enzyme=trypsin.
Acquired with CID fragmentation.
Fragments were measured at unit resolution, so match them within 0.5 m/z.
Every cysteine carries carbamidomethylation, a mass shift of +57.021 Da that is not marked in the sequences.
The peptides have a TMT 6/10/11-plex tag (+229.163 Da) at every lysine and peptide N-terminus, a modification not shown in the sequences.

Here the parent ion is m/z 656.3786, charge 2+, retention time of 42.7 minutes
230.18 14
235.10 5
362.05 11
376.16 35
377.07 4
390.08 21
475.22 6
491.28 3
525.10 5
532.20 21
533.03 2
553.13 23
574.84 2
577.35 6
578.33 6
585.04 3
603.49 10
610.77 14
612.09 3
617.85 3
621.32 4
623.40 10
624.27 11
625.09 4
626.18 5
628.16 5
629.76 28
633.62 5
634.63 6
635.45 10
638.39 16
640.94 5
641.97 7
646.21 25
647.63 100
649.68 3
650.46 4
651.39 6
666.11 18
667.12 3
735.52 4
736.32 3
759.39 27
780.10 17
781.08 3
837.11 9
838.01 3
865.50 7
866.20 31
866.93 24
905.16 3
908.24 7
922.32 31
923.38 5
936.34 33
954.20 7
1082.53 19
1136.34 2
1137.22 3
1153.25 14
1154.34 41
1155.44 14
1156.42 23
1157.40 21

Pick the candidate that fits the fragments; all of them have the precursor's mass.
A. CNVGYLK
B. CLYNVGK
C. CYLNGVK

The peptide is CYLNGVK (C).

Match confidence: almost certain, 99%
Annotated peaks: 362.05 = a1; 376.16 = y1; 377.07 = y1 M+1; 390.08 = b1; 475.22 = y2; 525.10 = a2; 532.20 = y3; 533.03 = y3 M+1; 553.13 = b2; 646.21 = y4; 647.63 = precursor-H2O(2+); 666.11 = b3; 667.12 = b3 M+1; 759.39 = y5; 780.10 = b4; 781.08 = b4 M+1; 922.32 = y6; 923.38 = y6 M+1; 936.34 = b6